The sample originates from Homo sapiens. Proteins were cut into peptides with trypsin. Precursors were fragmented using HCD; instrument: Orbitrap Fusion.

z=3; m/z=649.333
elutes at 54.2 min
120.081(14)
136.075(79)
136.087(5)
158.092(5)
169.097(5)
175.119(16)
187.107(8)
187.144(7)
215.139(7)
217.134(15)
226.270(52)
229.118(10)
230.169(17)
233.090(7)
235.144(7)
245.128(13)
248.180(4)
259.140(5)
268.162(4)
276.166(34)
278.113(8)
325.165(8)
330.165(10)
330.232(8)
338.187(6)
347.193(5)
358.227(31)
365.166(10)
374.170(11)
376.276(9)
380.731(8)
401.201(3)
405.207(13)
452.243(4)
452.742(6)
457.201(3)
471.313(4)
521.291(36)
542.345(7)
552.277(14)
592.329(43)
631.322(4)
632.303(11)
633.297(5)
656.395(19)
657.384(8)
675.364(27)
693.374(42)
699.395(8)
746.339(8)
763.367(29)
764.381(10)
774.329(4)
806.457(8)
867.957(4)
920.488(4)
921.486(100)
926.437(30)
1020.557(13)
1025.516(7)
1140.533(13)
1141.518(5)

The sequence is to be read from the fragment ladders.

Precursor (3+) at m/z 649.333: neutral mass 1944.977 Da.

Start at 19.018 (water plus a proton) and follow the y series from the C-terminus:
y1 175.119: +156.101 = R
y2 276.166: +101.047 = T
y3 405.207: +129.041 = E
y4 552.277: +147.070 = F
y6 763.367: +211.090 = maybe N + P; order not shown
y7 926.437: +163.070 = Y
y9 1140.533: +214.096 = maybe D + V; order not shown
MH+ - last y ion: 805.45 = residues not identified by this step

b series, read from the N-terminus, beginning at a proton (1.007):
b1 358.227: +357.220 = Q with the terminal +229.16
b2 521.291: +163.064 = Y
b3 592.329: +71.038 = A
b4 693.374: +101.045 = T
b5 806.457: +113.083 = L/I
b6 921.486: +115.029 = D
b7 1020.557: +99.071 = V

Sequence with mass gaps: [+229.1629]-QYATLDVY(211.090 Da)FETR. Each L may be isoleucine.

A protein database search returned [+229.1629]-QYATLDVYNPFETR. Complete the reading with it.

- NP: calculated 211.096, observed 211.090
Peptide mass: 1944.978 Da (calculated).

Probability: 99%
Fragment matches: b6 at 921.49; immonium Y at 136.08; b3 at 592.33; b4 at 693.37; b2 at 521.29; y2 at 276.17; b1 at 358.23; y7 at 926.44; y6 at 763.37; b4-H2O at 675.36; tag ion at 230.17; y1 at 175.12; PF-CO internal at 217.13; y4 at 552.28; immonium F at 120.08; y9 at 1140.53; PF internal at 245.13; y3 at 405.21; b7 at 1020.56; PFE internal at 374.17; y5-NH3 at 632.30; LD internal at 229.12; TLD internal at 330.17; YN internal at 278.11; a1 at 330.23; b5 at 806.46; y5 2+ at 325.17; y6-NH3 at 746.34; TL internal at 215.14; TL-CO internal at 187.14; y1-NH3 at 158.09; y2-NH3 at 259.14; y5-H2O at 631.32; ATLD internal at 401.20